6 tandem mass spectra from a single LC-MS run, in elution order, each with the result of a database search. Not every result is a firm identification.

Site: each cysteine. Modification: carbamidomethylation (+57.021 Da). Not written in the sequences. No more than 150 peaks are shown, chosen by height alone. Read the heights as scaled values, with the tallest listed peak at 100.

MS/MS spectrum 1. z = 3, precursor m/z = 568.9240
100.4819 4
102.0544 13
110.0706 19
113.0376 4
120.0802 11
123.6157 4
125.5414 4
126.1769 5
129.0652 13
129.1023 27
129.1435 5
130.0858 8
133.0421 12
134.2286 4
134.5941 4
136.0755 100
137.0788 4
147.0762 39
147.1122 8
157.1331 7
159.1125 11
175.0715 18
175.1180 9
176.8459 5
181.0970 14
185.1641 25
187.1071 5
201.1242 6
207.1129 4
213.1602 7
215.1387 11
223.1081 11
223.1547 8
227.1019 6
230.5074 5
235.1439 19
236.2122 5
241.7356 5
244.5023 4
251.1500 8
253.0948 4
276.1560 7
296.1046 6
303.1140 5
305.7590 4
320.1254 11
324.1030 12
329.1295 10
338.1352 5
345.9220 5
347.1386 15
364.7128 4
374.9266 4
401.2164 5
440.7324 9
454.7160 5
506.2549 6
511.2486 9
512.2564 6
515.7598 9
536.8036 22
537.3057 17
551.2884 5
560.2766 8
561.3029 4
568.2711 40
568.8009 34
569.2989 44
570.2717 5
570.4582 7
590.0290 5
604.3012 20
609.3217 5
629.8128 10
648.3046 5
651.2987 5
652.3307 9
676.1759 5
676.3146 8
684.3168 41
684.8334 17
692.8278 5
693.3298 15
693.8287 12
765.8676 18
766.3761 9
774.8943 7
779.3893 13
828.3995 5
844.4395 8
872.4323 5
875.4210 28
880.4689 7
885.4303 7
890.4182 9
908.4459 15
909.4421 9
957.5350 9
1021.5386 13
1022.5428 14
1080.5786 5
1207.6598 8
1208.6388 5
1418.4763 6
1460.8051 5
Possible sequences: {"SSYCSVIENM(ox)NKEK": "99%"}
Protein: Ankycorbin (RAI14, Q9P0K7)
Location: 581-594
Measured neutral mass: 1703.750 Da
Residues the ladder does not order: S5-V6, E8-K12
Identified fragments: 102.0544 is Imm-E, 129.1023 is y1-18, 130.0858 is y1-17, 133.0421 is Imm-C(cam), 136.0755 is Imm-Y, 137.0788 is Imm-Y iso1, 147.0762 is a2, 147.1122 is y1, 175.0715 is b2, 276.1560 is y2, 320.1254 is b3-18, 329.1295 is internal-CSV-18, 338.1352 is b3, 347.1386 is internal-CSV, 454.7160 is y7^2+, 511.2486 is y8^2+, 604.3012 is y10^2+, 648.3046 is y5-17, 684.3168 is y11^2+, 890.4182 is y7-18

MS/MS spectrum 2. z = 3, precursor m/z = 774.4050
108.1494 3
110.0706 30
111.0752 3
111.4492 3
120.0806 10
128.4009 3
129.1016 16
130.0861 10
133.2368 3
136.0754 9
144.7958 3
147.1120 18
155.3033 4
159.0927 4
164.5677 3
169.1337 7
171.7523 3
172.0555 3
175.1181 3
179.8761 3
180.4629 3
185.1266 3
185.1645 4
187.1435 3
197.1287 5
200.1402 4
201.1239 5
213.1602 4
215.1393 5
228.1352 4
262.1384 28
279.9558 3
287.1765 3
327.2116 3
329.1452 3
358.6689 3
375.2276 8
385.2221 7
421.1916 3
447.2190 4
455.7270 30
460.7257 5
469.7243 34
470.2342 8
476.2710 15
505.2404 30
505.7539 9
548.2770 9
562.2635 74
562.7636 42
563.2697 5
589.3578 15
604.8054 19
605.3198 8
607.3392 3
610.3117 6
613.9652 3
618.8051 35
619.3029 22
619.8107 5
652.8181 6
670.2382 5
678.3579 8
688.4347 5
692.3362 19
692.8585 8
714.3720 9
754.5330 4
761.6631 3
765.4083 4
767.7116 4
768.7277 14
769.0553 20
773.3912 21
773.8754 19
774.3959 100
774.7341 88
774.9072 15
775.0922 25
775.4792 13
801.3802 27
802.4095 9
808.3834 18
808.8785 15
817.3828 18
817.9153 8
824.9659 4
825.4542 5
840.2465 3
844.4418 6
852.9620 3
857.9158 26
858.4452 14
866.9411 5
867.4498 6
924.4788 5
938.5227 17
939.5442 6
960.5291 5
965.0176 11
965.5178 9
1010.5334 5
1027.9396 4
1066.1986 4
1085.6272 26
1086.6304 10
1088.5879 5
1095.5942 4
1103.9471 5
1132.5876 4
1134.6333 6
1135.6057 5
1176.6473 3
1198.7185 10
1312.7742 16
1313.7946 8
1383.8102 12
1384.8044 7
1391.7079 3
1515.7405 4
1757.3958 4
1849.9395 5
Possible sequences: {"RIDQSNSHANIFYSVLTIDK": "99%"}
Protein: Vascular endothelial growth factor receptor 1 (FLT1, P17948)
Location: 281-300
Measured neutral mass: 2320.193 Da
Residues the ladder does not order: R1-D3, Q4-S7, Y13-S14
Identified fragments: 110.0706 is Imm-H, 111.0752 is Imm-H iso1, 120.0806 is Imm-F, 129.1016 is y1-18, 130.0861 is y1-17, 136.0754 is Imm-Y, 147.1120 is y1, 185.1645 is internal-VL-28, 187.1435 is internal-LT-28, 197.1287 is internal-LT-18, 200.1402 is internal-NI-28, 213.1602 is internal-VL, 215.1393 is internal-LT, 228.1352 is internal-NI, 262.1384 is y2, 375.2276 is y3, 385.2221 is b3, 460.7257 is b8-18^2+, 469.7243 is b8^2+, 476.2710 is y4, 505.2404 is b9^2+, 562.2635 is b10^2+, 562.7636 is b10^2+ iso1, 563.2697 is b10^2+ iso2, 589.3578 is y5, 618.8051 is b11^2+, 619.3029 is b11^2+ iso1, 688.4347 is y6, 692.3362 is b12^2+, 768.7277 is prec-17^3+, 769.0553 is prec-17^3+ iso1, 773.3912 is a7, 774.3959 is prec^3+, 774.7341 is prec^3+ iso1, 801.3802 is b7, 808.3834 is b14-18^2+, 808.8785 is b14-18^2+ iso1, 817.3828 is b14^2+, 857.9158 is b15-18^2+, 938.5227 is y8

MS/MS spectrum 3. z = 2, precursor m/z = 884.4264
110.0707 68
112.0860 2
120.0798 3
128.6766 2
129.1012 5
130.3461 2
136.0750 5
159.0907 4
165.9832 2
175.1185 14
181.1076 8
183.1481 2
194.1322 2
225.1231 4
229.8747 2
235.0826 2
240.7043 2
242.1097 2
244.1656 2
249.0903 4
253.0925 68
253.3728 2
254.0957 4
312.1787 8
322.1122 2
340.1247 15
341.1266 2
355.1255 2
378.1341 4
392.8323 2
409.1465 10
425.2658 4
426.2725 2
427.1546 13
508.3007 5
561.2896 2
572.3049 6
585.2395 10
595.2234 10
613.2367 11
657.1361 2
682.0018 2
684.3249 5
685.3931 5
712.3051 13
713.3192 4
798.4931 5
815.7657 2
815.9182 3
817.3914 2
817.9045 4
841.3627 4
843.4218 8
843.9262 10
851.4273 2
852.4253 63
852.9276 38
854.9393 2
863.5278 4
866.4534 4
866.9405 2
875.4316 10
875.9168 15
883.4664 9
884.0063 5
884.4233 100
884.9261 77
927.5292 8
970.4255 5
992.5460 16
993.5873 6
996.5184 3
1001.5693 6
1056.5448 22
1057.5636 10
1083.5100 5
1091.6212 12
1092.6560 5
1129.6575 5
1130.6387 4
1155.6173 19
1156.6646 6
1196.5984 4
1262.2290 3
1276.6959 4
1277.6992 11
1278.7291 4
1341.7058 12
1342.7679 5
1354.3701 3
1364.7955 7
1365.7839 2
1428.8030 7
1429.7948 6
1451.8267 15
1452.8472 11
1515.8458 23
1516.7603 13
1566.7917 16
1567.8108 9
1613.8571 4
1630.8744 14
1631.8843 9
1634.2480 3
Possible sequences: {"HDSSWVEELLM(ox)LHR": "99%"}
Protein: Ectonucleotide pyrophosphatase/phosphodiesterase family member 1 (ENPP1, P22413)
Location: 873-886
Measured neutral mass: 1766.838 Da
Residues the ladder does not order: H1-D2, E8-L9
Identified fragments: 110.0707 is Imm-H, 112.0860 is Imm-R-17, 159.0907 is Imm-W, 175.1185 is y1, 235.0826 is b2-18, 253.0925 is b2, 254.0957 is b2 iso1, 312.1787 is y2, 322.1122 is b3-18, 340.1247 is b3, 341.1266 is b3 iso1, 409.1465 is b4-18, 425.2658 is y3, 426.2725 is y3 iso1, 427.1546 is b4, 508.3007 is y4-64, 572.3049 is y4, 585.2395 is a5, 595.2234 is b5-18, 613.2367 is b5, 685.3931 is y5, 712.3051 is b6, 841.3627 is b7, 852.4253 is prec-64^2+, 852.9276 is prec-64^2+ iso1, 875.4316 is prec-18^2+, 875.9168 is prec-17^2+, 884.4233 is prec^2+, 884.9261 is prec^2+ iso1, 992.5460 is y8-64, 1056.5448 is y8, 1091.6212 is y9-64, 1155.6173 is y9, 1277.6992 is y10-64, 1341.7058 is y10, 1566.7917 is y13-64

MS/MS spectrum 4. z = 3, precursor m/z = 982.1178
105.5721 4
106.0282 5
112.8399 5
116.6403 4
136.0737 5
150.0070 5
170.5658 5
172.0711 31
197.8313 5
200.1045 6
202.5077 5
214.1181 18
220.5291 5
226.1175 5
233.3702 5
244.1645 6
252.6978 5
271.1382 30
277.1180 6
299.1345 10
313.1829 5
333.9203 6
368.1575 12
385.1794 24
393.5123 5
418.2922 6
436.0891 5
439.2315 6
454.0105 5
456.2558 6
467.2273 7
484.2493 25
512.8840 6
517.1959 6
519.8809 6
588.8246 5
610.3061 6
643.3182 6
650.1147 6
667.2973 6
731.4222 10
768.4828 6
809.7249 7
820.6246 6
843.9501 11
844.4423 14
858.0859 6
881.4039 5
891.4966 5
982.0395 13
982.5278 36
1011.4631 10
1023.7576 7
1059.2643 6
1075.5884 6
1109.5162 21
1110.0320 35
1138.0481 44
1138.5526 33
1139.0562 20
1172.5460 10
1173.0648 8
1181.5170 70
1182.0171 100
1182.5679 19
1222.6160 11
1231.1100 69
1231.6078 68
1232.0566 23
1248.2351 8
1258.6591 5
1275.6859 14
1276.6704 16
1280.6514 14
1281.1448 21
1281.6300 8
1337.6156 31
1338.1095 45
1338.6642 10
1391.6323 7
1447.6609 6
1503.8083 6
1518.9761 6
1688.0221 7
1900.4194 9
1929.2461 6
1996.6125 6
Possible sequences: {"NGVNVVSGPVFDFDYDGRCDSLENLR": "90%"}
Protein: Ectonucleotide pyrophosphatase/phosphodiesterase family member 1 (ENPP1, P22413)
Location: 789-814
Measured neutral mass: 2943.332 Da
Residues the ladder does not order: N1-G2, S7-G8, P9-D14, Y15-D16, G17-R26
Identified fragments: 136.0737 is Imm-Y, 172.0711 is b2, 271.1382 is b3, 313.1829 is internal-VNV, 368.1575 is b4-17, 385.1794 is b4, 456.2558 is a5, 467.2273 is b5-17, 484.2493 is b5, 610.3061 is y10^2+, 1109.5162 is y18^2+, 1181.5170 is y20^2+, 1182.0171 is y20^2+ iso1, 1337.6156 is y23^2+, 1338.1095 is y23^2+ iso1, 1447.6609 is b14

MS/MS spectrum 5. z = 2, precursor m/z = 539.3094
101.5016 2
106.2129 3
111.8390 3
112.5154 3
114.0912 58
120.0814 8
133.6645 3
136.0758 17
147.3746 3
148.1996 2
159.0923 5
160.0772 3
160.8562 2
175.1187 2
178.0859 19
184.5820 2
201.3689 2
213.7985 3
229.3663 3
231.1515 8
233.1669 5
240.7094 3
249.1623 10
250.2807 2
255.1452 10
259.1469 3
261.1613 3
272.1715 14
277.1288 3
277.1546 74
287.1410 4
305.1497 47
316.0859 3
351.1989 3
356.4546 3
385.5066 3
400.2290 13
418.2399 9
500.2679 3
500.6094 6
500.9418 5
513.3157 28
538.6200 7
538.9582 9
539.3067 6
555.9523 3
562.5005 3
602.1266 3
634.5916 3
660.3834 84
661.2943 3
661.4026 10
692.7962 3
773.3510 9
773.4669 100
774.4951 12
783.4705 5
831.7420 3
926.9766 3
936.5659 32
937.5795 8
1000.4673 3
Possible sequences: {"(ac)-VYLFLQPR": "99%"}
Protein: Integrin alpha-IIb (ITGA2B, P08514)
Location: 359-366
Measured neutral mass: 1076.604 Da
Residues the ladder does not order: V1-Y2
Identified fragments: 114.0912 is a1, 120.0814 is Imm-F, 136.0758 is Imm-Y, 175.1187 is y1, 233.1669 is internal-LF-28, 255.1452 is y2-17, 261.1613 is internal-LF, 272.1715 is y2, 277.1546 is a2, 287.1410 is b2-18, 305.1497 is b2, 400.2290 is y3, 513.3157 is y4, 539.3067 is prec^2+, 660.3834 is y5, 773.4669 is y6

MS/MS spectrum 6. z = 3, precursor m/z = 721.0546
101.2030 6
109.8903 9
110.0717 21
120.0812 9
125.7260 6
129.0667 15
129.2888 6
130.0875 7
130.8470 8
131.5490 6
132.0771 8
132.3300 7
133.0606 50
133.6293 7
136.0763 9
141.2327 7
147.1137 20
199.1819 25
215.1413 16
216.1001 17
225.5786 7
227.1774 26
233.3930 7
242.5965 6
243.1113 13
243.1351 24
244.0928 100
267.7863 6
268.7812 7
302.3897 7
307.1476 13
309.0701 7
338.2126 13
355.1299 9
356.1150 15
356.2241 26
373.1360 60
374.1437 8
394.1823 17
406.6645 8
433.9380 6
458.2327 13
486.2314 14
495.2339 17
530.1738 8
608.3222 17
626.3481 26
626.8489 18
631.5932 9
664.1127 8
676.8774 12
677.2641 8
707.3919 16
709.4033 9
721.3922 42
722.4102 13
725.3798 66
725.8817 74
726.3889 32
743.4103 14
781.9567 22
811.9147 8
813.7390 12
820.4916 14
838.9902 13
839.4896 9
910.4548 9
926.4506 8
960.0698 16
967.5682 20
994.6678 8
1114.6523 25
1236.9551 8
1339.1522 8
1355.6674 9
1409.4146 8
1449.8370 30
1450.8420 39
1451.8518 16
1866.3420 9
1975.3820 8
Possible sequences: {"N(deam)QEILIPTHFFIVLTSCK": "60%", "NQ(deam)EILIPTHFFIVLTSCK": "30%"}
The site of the modification is ambiguous.
Protein: Ectonucleotide pyrophosphatase/phosphodiesterase family member 1 (ENPP1, P22413)
Location: 822-839
Measured neutral mass: 2160.142 Da
Identified fragments, assuming the first: 110.0717 is Imm-H, 120.0812 is Imm-F, 130.0875 is y1-17, 147.1137 is y1, 216.1001 is a2, 244.0928 is b2, 307.1476 is y2, 355.1299 is b3-18, 356.1150 is b3-17, 373.1360 is b3, 394.1823 is y3, 495.2339 is y4, 707.3919 is y6, 725.3798 is y12^2+, 725.8817 is y12^2+ iso1, 726.3889 is y12^2+ iso2

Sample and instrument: Origin (species): Homo sapiens. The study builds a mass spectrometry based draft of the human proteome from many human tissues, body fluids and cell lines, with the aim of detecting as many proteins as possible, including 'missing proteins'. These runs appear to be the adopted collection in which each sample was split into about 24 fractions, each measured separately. The proteins underwent trypsin digestion. Precursor fragmentation: HCD.